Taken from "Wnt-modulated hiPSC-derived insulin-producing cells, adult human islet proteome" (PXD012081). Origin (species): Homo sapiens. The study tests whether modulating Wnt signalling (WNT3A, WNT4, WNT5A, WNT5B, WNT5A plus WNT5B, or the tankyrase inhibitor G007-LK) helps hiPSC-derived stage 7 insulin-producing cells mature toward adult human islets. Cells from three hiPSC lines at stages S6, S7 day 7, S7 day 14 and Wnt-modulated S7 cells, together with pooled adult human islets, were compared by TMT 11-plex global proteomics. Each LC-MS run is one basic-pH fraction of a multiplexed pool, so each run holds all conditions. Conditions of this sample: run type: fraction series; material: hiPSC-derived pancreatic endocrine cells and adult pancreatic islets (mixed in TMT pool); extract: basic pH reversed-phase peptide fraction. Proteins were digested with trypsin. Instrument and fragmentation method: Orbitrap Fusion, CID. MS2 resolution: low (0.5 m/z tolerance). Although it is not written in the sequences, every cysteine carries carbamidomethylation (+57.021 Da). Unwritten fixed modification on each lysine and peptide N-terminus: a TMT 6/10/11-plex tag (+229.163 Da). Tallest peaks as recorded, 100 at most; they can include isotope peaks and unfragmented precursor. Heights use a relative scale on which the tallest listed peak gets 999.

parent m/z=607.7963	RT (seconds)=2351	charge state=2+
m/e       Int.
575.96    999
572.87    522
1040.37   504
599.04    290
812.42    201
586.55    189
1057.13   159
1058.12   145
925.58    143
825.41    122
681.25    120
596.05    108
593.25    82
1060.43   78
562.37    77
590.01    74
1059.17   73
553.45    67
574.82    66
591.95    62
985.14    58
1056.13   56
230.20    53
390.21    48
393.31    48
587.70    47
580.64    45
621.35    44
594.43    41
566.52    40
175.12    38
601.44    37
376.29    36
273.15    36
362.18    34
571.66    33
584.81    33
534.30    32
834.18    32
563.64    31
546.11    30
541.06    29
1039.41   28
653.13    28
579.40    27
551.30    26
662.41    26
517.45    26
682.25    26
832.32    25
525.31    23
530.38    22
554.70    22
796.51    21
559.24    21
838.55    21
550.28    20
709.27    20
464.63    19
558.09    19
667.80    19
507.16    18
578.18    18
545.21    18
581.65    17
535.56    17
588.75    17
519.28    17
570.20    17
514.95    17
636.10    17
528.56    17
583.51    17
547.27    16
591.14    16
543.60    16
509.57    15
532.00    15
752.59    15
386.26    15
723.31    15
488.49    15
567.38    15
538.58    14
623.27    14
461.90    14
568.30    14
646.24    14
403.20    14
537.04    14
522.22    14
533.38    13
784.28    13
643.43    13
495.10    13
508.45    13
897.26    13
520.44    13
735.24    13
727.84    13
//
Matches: {"CYQMIDR": "99%"}
Mods: only the fixed ones; Elemental formula: C48[13C]4H84N13[15N]O15S2; Calculated mass: 1213.5787 Da; Error: -0.5 ppm
Annotated peaks: 1040.37 b6+ | 599.04 precursor-H2O++ | 812.42 b4+ | 925.58 b5+ | 825.41 y6+ | 681.25 b3+ | 553.45 b2+ | 390.21 b1+ | 175.12 y1+ | 273.15 y2-NH3+ | 362.18 a1+ | 534.30 y4+ | 662.41 y5+ | 682.25 b3+ isotope | 525.31 a2+